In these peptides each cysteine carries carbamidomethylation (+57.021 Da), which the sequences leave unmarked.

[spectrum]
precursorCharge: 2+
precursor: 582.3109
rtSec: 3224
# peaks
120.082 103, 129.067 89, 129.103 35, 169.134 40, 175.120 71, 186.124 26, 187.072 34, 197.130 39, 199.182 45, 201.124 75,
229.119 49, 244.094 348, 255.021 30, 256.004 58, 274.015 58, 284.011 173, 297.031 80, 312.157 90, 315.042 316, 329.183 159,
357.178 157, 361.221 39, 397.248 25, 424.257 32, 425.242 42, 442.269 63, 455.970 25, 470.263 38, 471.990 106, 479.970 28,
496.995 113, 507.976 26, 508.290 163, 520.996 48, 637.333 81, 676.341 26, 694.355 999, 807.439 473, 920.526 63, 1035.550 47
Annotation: y6 at 694.36, y7 at 807.44, b3 at 244.09, y4 at 508.29, a4 at 329.18, b4 at 357.18, F immonium at 120.08, b2 at 129.07, y5 at 637.33, internal-DL-CO at 201.12, y1 at 175.12, y8 at 920.53, a5 at 442.27, internal-DL at 229.12, y9 at 1035.55, y3 at 361.22, b5 at 470.26, internal-AD at 187.07, y6-H2O at 676.34
Sequences that fit: {"GADLLGEFSVR": "very strong"}
Modified residues: none
Elemental formula: C51H82N14O17
Theoretical neutral mass: 1162.5982 Da
Precursor error: +7.7 ppm
Explained intensity: 68%
Precursor neutral mass: 1162.607 Da
Order not shown by the fragments: G1-A2, S9-V10

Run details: Sample source (organism): Homo sapiens. Fragmentation type: HCD.